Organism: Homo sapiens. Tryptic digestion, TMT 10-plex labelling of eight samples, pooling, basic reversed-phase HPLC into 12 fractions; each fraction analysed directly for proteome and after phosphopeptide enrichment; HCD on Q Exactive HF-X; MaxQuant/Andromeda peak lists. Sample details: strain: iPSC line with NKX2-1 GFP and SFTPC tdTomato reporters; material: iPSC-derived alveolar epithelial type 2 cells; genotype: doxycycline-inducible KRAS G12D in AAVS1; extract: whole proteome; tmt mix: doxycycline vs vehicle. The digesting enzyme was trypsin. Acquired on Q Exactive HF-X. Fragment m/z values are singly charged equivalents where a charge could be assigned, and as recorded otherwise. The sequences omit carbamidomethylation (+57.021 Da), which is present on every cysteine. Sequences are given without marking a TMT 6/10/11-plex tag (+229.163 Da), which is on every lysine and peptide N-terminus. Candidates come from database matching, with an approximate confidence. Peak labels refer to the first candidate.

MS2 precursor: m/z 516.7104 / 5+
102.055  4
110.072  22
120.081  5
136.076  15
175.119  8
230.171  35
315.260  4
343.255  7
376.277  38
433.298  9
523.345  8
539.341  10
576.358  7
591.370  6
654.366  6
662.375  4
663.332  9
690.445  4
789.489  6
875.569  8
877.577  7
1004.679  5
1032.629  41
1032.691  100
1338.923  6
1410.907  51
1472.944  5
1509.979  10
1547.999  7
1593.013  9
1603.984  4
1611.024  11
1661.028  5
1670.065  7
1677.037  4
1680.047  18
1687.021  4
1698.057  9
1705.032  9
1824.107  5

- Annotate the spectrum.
  y(1) = 376.28, y(2) = 539.34, y(3) = 654.37, b(6) = 1410.91, b(7) = 1509.98, b(8) = 1611.02, b(9) = 1698.06, b(8)-H2O = 1593.01, b(9)-H2O = 1680.05, a(9) = 1670.07, imm E = 102.06, imm H = 110.07, imm Y = 136.08, cleaved tag = 230.17

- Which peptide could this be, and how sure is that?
  TKHKLDVTSVEDYK
Confidence: 99%

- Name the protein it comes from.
  T-complex protein 1 subunit epsilon (CCT5, P48643), residues 262 to 275.

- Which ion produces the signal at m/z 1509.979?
  m/z: 1509.979 | Ion: b(7) | Description: the first 7 residues (TKHKLDV), charge 1+